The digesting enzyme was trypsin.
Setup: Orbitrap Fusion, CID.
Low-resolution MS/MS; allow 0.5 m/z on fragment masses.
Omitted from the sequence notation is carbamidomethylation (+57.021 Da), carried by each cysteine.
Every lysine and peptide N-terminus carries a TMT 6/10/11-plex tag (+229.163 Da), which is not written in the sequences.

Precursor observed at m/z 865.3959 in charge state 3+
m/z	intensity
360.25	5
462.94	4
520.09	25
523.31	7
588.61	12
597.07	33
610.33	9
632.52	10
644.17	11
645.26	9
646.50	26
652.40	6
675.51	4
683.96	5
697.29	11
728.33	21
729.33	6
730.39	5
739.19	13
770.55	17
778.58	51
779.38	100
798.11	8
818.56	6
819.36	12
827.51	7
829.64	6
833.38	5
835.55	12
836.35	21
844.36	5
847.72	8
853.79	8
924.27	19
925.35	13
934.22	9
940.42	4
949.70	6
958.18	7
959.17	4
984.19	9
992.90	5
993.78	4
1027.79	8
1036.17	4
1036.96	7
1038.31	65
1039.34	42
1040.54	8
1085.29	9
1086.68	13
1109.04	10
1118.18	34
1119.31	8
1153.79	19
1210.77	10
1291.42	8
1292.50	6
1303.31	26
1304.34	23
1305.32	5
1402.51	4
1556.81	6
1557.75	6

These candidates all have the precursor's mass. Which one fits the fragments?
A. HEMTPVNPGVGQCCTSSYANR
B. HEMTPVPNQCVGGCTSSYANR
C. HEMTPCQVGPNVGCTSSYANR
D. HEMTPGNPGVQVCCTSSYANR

Choice A, HEMTPVNPGVGQCCTSSYANR. b and y ions that find a matching peak: 31 for A, 21 for B, 17 for C and 17 for D.

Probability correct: 99%
Annotated peaks: 1038.31 b7; 778.58 y14²⁺; 1039.34 b7 isotope; 1118.18 y9; 597.07 b9²⁺; 646.50 b10²⁺; 1303.31 y11; 520.09 b7²⁺; 1304.34 y11 isotope; 836.35 y15²⁺; 728.33 b4; 924.27 b6; 1153.79 b19²⁺; 925.35 b6 isotope; 739.19 b12²⁺; 819.36 b13²⁺; 697.29 y6; 1109.04 b18-H2O²⁺; 1210.77 b20²⁺; 934.22 y17²⁺; 610.33 y5; 798.11 y7; 1291.42 b10; 1119.31 y9 isotope; 958.18 y8; 1292.50 b10 isotope; 729.33 b4 isotope; 652.40 y11²⁺; 992.90 b16²⁺; 959.17 y8 isotope; 1036.17 b17²⁺; 1402.51 y12